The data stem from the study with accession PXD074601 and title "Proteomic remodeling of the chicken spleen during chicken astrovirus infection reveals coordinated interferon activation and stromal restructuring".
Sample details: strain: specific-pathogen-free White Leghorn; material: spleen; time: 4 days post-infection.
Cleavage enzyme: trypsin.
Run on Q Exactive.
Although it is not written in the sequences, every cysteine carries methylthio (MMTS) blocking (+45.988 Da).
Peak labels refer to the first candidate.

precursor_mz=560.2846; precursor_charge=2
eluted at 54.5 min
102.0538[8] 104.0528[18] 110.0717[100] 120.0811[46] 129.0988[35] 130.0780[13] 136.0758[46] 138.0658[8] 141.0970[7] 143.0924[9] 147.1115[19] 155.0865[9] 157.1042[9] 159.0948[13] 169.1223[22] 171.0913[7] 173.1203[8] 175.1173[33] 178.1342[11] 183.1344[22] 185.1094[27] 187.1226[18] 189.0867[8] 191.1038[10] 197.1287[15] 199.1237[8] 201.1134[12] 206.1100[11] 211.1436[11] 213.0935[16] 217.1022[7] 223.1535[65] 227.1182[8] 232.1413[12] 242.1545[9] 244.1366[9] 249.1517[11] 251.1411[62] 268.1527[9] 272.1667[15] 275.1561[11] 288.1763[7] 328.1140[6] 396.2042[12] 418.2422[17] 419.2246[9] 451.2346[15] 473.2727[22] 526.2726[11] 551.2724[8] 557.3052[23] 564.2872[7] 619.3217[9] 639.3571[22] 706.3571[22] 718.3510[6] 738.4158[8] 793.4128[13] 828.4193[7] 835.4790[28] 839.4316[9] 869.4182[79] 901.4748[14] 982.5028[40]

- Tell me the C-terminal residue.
  Arginine, i.e. R.

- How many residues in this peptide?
  9 residues long.

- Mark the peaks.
  175.1173 y1; 619.3217 y5; 706.3571 y6; 869.4182 y7; 982.5028 y8; 396.2042 b3-H2O; 223.1535 a2; 551.2724 precursor-H2O^2+; 102.0538 imm(E); 104.0528 imm(M); 110.0717 imm(H); 136.0758 imm(Y)

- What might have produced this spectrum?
  HLYSAEMLR, probability 0.99

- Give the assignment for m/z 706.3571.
  The ion y6 gives the peak at m/z 706.3571; it corresponds to the last 6 residues (SAEMLR), charge 1+.

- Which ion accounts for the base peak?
  m/z 110.0717 corresponds to imm(H), i.e. the immonium ion of histidine.

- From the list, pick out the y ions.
  y1, y5, y6, y7 and y8.